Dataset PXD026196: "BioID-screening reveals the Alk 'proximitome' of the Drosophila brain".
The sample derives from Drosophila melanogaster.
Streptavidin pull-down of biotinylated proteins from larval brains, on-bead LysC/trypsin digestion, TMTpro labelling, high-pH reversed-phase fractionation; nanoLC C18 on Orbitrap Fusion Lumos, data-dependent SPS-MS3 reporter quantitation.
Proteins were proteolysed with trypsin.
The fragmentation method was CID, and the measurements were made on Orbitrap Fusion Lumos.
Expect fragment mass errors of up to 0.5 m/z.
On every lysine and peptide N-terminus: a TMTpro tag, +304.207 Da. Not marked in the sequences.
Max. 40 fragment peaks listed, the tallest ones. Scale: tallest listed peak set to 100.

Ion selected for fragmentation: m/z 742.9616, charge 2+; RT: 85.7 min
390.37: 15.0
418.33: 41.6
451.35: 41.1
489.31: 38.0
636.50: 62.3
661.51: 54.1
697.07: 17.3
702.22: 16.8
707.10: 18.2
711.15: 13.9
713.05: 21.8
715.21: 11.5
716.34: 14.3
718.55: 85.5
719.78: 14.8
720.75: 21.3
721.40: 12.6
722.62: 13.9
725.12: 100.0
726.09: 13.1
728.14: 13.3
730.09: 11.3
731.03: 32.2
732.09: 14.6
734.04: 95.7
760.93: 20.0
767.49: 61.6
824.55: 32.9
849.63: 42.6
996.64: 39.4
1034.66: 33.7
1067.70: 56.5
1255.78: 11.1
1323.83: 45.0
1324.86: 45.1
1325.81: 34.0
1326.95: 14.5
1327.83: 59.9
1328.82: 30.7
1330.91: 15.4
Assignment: LAFMGPLK (99%)
Modified residues: only the fixed ones | Molecular formula: C58[13C]14H119N11[15N]4O15S | Calculated mass: 1483.9082 Da | Bonds covered: 6 of 7 | Precursor neutral mass: 1483.909 Da
Annotation: 734.04 precursor-H2O^2+; 718.55 y4; 636.50 b3; 767.49 b4; 1067.70 y7; 661.51 y3; 849.63 y5; 418.33 b1; 451.35 y1; 996.64 y6; 489.31 b2; 1034.66 b7; 824.55 b5; 390.37 a1